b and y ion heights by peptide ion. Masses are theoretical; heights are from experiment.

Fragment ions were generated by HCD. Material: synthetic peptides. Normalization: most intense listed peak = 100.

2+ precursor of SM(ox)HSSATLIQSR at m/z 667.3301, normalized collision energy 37
  moz: 175.119, rel_int: 11, id: y1+
  moz: 235.075, rel_int: 4, id: b2+
  moz: 262.151, rel_int: 5, id: y2+
  moz: 372.134, rel_int: 9, id: b3+
  moz: 390.210, rel_int: 11, id: y3+
  moz: 459.166, rel_int: 5, id: b4+
  moz: 503.294, rel_int: 10, id: y4+
  moz: 550.296, rel_int: 26, id: y10++
  moz: 616.378, rel_int: 9, id: y5+
  moz: 623.814, rel_int: 1, id: y11++
  moz: 717.425, rel_int: 20, id: y6+
  moz: 788.462, rel_int: 23, id: y7+
  moz: 875.495, rel_int: 60, id: y8+
  moz: 962.527, rel_int: 100, id: y9+
  moz: 1099.585, rel_int: 23, id: y10+

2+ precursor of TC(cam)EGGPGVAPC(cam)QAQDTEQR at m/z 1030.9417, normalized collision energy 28
  moz: 175.119, rel_int: 4, id: y1+
  moz: 262.086, rel_int: 5, id: b2+
  moz: 303.178, rel_int: 6, id: y2+
  moz: 391.128, rel_int: 4, id: b3+
  moz: 432.220, rel_int: 3, id: y3+
  moz: 448.150, rel_int: 2, id: b4+
  moz: 505.171, rel_int: 5, id: b5+
  moz: 533.268, rel_int: 9, id: y4+
  moz: 616.770, rel_int: 3, id: y10++
  moz: 648.295, rel_int: 8, id: y5+
  moz: 652.288, rel_int: 3, id: y11++
  moz: 659.245, rel_int: 5, id: b7+
  moz: 758.314, rel_int: 32, id: b8+
  moz: 776.353, rel_int: 9, id: y6+
  moz: 778.860, rel_int: 36, id: y14++
  moz: 807.370, rel_int: 11, id: y15++
  moz: 829.351, rel_int: 36, id: b9+
  moz: 835.881, rel_int: 10, id: y16++
  moz: 847.390, rel_int: 9, id: y7+
  moz: 900.402, rel_int: 6, id: y17++
  moz: 975.449, rel_int: 4, id: y8+
  moz: 1135.480, rel_int: 3, id: y9+
  moz: 1214.493, rel_int: 3, id: b12+
  moz: 1232.532, rel_int: 100, id: y10+
  moz: 1285.530, rel_int: 3, id: b13+
  moz: 1303.570, rel_int: 61, id: y11+
  moz: 1402.638, rel_int: 3, id: y12+
  moz: 1413.589, rel_int: 1, id: b14+
  moz: 1459.659, rel_int: 1, id: y13+
  moz: 1556.712, rel_int: 4, id: y14+

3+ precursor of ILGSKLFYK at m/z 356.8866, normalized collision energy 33
  moz: 147.113, rel_int: 99, id: y1+
  moz: 227.175, rel_int: 10, id: b2+
  moz: 310.176, rel_int: 100, id: y2+
  moz: 349.715, rel_int: 11, id: y5++
  moz: 393.231, rel_int: 23, id: y6++
  moz: 421.742, rel_int: 43, id: y7++
  moz: 457.245, rel_int: 75, id: y3+
  moz: 478.284, rel_int: 11, id: y8++
  moz: 499.324, rel_int: 9, id: b5+
  moz: 570.329, rel_int: 85, id: y4+
  moz: 698.424, rel_int: 24, id: y5+
  moz: 785.456, rel_int: 16, id: y6+
  moz: 842.477, rel_int: 55, id: y7+

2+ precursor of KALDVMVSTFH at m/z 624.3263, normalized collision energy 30
  moz: 156.077, rel_int: 100, id: y1+
  moz: 200.139, rel_int: 12, id: b2+
  moz: 303.145, rel_int: 20, id: y2+
  moz: 313.223, rel_int: 9, id: b3+
  moz: 404.193, rel_int: 9, id: y3+
  moz: 428.250, rel_int: 14, id: b4+
  moz: 491.225, rel_int: 22, id: y4+
  moz: 527.319, rel_int: 11, id: b5+
  moz: 590.293, rel_int: 14, id: y5+
  moz: 658.359, rel_int: 6, id: b6+
  moz: 721.334, rel_int: 20, id: y6+
  moz: 757.428, rel_int: 8, id: b7+
  moz: 820.402, rel_int: 14, id: y7+
  moz: 844.460, rel_int: 3, id: b8+
  moz: 935.429, rel_int: 16, id: y8+
  moz: 945.507, rel_int: 5, id: b9+
  moz: 1048.513, rel_int: 19, id: y9+
  moz: 1092.576, rel_int: 8, id: b10+
  moz: 1119.550, rel_int: 14, id: y10+

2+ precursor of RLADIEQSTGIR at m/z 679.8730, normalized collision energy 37
  moz: 175.119, rel_int: 84, id: y1+
  moz: 270.192, rel_int: 8, id: b2+
  moz: 341.230, rel_int: 8, id: b3+
  moz: 345.224, rel_int: 8, id: y3+
  moz: 349.695, rel_int: 4, id: b6++
  moz: 446.272, rel_int: 8, id: y4+
  moz: 456.257, rel_int: 100, id: b4+
  moz: 533.304, rel_int: 8, id: y5+
  moz: 569.341, rel_int: 20, id: b5+
  moz: 661.363, rel_int: 32, id: y6+
  moz: 698.383, rel_int: 44, id: b6+
  moz: 790.405, rel_int: 20, id: y7+
  moz: 826.442, rel_int: 20, id: b7+
  moz: 903.489, rel_int: 100, id: y8+
  moz: 913.474, rel_int: 12, id: b8+
  moz: 1014.521, rel_int: 4, id: b9+
  moz: 1018.516, rel_int: 20, id: y9+
  moz: 1071.543, rel_int: 44, id: b10+
  moz: 1089.553, rel_int: 52, id: y10+
  moz: 1184.627, rel_int: 12, id: b11+
  moz: 1202.638, rel_int: 36, id: y11+

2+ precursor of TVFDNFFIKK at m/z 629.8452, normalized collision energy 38
  moz: 147.113, rel_int: 33, id: y1+
  moz: 201.123, rel_int: 100, id: b2+
  moz: 275.208, rel_int: 80, id: y2+
  moz: 388.292, rel_int: 40, id: y3+
  moz: 529.787, rel_int: 13, id: y8++
  moz: 535.360, rel_int: 40, id: y4+
  moz: 682.429, rel_int: 13, id: y5+
  moz: 796.472, rel_int: 33, id: y6+
  moz: 911.499, rel_int: 40, id: y7+
  moz: 1058.567, rel_int: 67, id: y8+

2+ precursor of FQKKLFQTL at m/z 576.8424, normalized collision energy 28
  moz: 132.102, rel_int: 10, id: y1+
  moz: 233.150, rel_int: 60, id: y2+
  moz: 276.134, rel_int: 83, id: b2+
  moz: 361.208, rel_int: 10, id: y3+
  moz: 439.279, rel_int: 3, id: y7++
  moz: 460.771, rel_int: 17, id: b7++
  moz: 503.308, rel_int: 20, id: y8++
  moz: 508.277, rel_int: 7, id: y4+
  moz: 511.295, rel_int: 47, id: b8++
  moz: 532.324, rel_int: 10, id: b4+
  moz: 645.408, rel_int: 37, id: b5+
  moz: 749.456, rel_int: 30, id: y6+
  moz: 792.477, rel_int: 20, id: b6+
  moz: 877.551, rel_int: 100, id: y7+
  moz: 920.535, rel_int: 40, id: b7+
  moz: 1005.609, rel_int: 3, id: y8+

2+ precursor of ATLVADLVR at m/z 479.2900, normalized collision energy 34
  moz: 173.092, rel_int: 15, id: b2+
  moz: 175.119, rel_int: 13, id: y1+
  moz: 274.187, rel_int: 3, id: y2+
  moz: 286.176, rel_int: 6, id: b3+
  moz: 385.245, rel_int: 2, id: b4+
  moz: 387.271, rel_int: 31, id: y3+
  moz: 502.298, rel_int: 19, id: y4+
  moz: 573.336, rel_int: 100, id: y5+
  moz: 672.404, rel_int: 84, id: y6+
  moz: 785.488, rel_int: 45, id: y7+
  moz: 886.536, rel_int: 2, id: y8+

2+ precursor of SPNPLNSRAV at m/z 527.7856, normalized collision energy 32
  moz: 118.086, rel_int: 1, id: y1+
  moz: 185.092, rel_int: 15, id: b2+
  moz: 299.135, rel_int: 4, id: b3+
  moz: 345.224, rel_int: 1, id: y3+
  moz: 378.722, rel_int: 22, id: y7++
  moz: 396.188, rel_int: 1, id: b4+
  moz: 432.257, rel_int: 7, id: y4+
  moz: 435.743, rel_int: 5, id: y8++
  moz: 484.270, rel_int: 8, id: y9++
  moz: 509.272, rel_int: 1, id: b5+
  moz: 546.299, rel_int: 21, id: y5+
  moz: 659.383, rel_int: 13, id: y6+
  moz: 756.436, rel_int: 100, id: y7+
  moz: 870.479, rel_int: 27, id: y8+

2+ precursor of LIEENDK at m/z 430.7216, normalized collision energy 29
  moz: 147.113, rel_int: 20, id: y1+
  moz: 227.175, rel_int: 14, id: b2+
  moz: 262.140, rel_int: 10, id: y2+
  moz: 376.183, rel_int: 17, id: y3+
  moz: 485.261, rel_int: 1, id: b4+
  moz: 505.225, rel_int: 15, id: y4+
  moz: 634.268, rel_int: 100, id: y5+
  moz: 747.352, rel_int: 37, id: y6+

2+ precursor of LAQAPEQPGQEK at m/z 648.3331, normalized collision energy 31
  moz: 147.113, rel_int: 1, id: y1+
  moz: 185.128, rel_int: 13, id: b2+
  moz: 276.155, rel_int: 2, id: y2+
  moz: 313.187, rel_int: 42, id: b3+
  moz: 384.224, rel_int: 15, id: b4+
  moz: 456.725, rel_int: 22, id: y8++
  moz: 461.235, rel_int: 2, id: y4+
  moz: 492.243, rel_int: 5, id: y9++
  moz: 556.273, rel_int: 2, id: y10++
  moz: 558.288, rel_int: 51, id: y5+
  moz: 686.347, rel_int: 6, id: y6+
  moz: 738.378, rel_int: 2, id: b7+
  moz: 815.389, rel_int: 5, id: y7+
  moz: 912.442, rel_int: 100, id: y8+
  moz: 983.479, rel_int: 30, id: y9+
  moz: 1111.538, rel_int: 3, id: y10+
  moz: 1182.575, rel_int: 2, id: y11+

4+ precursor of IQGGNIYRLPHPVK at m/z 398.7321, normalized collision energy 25
  moz: 147.113, rel_int: 32, id: y1+
  moz: 172.121, rel_int: 10, id: y3++
  moz: 242.150, rel_int: 28, id: b2+
  moz: 246.181, rel_int: 8, id: y2+
  moz: 289.176, rel_int: 6, id: y5++
  moz: 337.203, rel_int: 2, id: y8+++
  moz: 343.234, rel_int: 56, id: y3+
  moz: 374.898, rel_int: 2, id: y9+++
  moz: 412.912, rel_int: 14, id: y10+++
  moz: 423.769, rel_int: 10, id: y7++
  moz: 431.919, rel_int: 26, id: y11+++
  moz: 450.926, rel_int: 100, id: y12+++
  moz: 451.746, rel_int: 2, id: b8++
  moz: 480.293, rel_int: 8, id: y4+
  moz: 493.612, rel_int: 8, id: y13+++
  moz: 505.301, rel_int: 74, id: y8++
  moz: 508.288, rel_int: 4, id: b9++
  moz: 561.843, rel_int: 36, id: y9++
  moz: 577.346, rel_int: 16, id: y5+
  moz: 618.864, rel_int: 26, id: y10++
  moz: 647.375, rel_int: 12, id: y11++
  moz: 675.886, rel_int: 18, id: y12++

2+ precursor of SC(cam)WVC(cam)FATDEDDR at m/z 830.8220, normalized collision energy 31
  moz: 175.119, rel_int: 37, id: y1+
  moz: 248.070, rel_int: 92, id: b2+
  moz: 290.146, rel_int: 44, id: y2+
  moz: 405.173, rel_int: 4, id: y3+
  moz: 434.149, rel_int: 48, id: b3+
  moz: 533.218, rel_int: 13, id: b4+
  moz: 534.215, rel_int: 28, id: y4+
  moz: 649.242, rel_int: 14, id: y5+
  moz: 750.290, rel_int: 26, id: y6+
  moz: 821.327, rel_int: 45, id: y7+
  moz: 968.396, rel_int: 48, id: y8+
  moz: 1128.426, rel_int: 100, id: y9+
  moz: 1227.495, rel_int: 45, id: y10+
  moz: 1413.574, rel_int: 17, id: y11+

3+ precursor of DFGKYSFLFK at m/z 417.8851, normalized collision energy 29
  moz: 147.113, rel_int: 66, id: y1+
  moz: 204.136, rel_int: 6, id: y3++
  moz: 263.103, rel_int: 20, id: b2+
  moz: 277.670, rel_int: 9, id: y4++
  moz: 294.181, rel_int: 94, id: y2+
  moz: 321.186, rel_int: 3, id: y5++
  moz: 407.265, rel_int: 60, id: y3+
  moz: 466.766, rel_int: 11, id: y7++
  moz: 495.276, rel_int: 100, id: y8++
  moz: 554.334, rel_int: 26, id: y4+
  moz: 568.811, rel_int: 11, id: y9++
  moz: 641.366, rel_int: 40, id: y5+
  moz: 698.314, rel_int: 9, id: b6+
  moz: 804.429, rel_int: 100, id: y6+